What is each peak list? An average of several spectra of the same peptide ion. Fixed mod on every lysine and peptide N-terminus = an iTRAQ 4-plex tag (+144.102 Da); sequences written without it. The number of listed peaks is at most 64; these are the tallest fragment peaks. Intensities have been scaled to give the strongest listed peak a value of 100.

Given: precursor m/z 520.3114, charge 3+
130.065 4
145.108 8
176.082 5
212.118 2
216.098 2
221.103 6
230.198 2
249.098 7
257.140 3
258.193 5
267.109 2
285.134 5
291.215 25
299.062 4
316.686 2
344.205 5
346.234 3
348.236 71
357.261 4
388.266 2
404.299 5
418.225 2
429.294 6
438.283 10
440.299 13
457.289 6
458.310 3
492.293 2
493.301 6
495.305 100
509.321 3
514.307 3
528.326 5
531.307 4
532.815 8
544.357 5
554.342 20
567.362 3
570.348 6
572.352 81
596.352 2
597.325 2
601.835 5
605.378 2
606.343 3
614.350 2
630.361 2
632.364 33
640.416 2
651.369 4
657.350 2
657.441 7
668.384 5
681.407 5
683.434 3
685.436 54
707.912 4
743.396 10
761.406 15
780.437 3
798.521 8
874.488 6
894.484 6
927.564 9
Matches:
1. LVTNIIEHFGK | confident
Calculated mass: 1557.9122 Da
Cleavages seen: 10 of 10
Ions assigned:
130.065 4 n/a
145.108 8 whole tag
176.082 5 n/a
212.118 2 n/a
216.098 2 internal TN
221.103 6 n/a
230.198 2 a(1)
249.098 7 internal EH-H2O
257.140 3 internal HF-CO
258.193 5 b(1)
267.109 2 internal EH
285.134 5 internal HF
291.215 25 y(1)
299.062 4 n/a
316.686 2 y(4)²⁺
344.205 5 n/a
346.234 3 n/a
348.236 71 y(2)
357.261 4 b(2)
388.266 2 n/a
404.299 5 n/a
418.225 2 n/a
429.294 6 n/a
438.283 10 n/a
440.299 13 b(3)-H2O
457.289 6 n/a
458.310 3 b(3)
492.293 2 n/a
493.301 6 n/a
495.305 100 y(3)
509.321 3 n/a
514.307 3 prec-H2O³⁺
528.326 5 n/a
531.307 4 n/a
532.815 8 b(8)²⁺
544.357 5 a(4)
554.342 20 b(4)-H2O
567.362 3 n/a
570.348 6 n/a
572.352 81 b(4)
596.352 2 n/a
597.325 2 n/a
601.835 5 y(9)²⁺
605.378 2 n/a
606.343 3 b(9)²⁺
614.350 2 y(4)-H2O
630.361 2 n/a
632.364 33 y(4)
640.416 2 n/a
651.369 4 y(10)²⁺
657.350 2 n/a
657.441 7 a(5)
668.384 5 n/a
681.407 5 n/a
683.434 3 n/a
685.436 54 b(5)
707.912 4 n/a
743.396 10 y(5)-H2O
761.406 15 y(5)
780.437 3 n/a
798.521 8 b(6)
874.488 6 y(6)
894.484 6 n/a
927.564 9 b(7)

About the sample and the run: Species sampled: Plasmodium falciparum. Spectra were acquired by HCD fragmentation.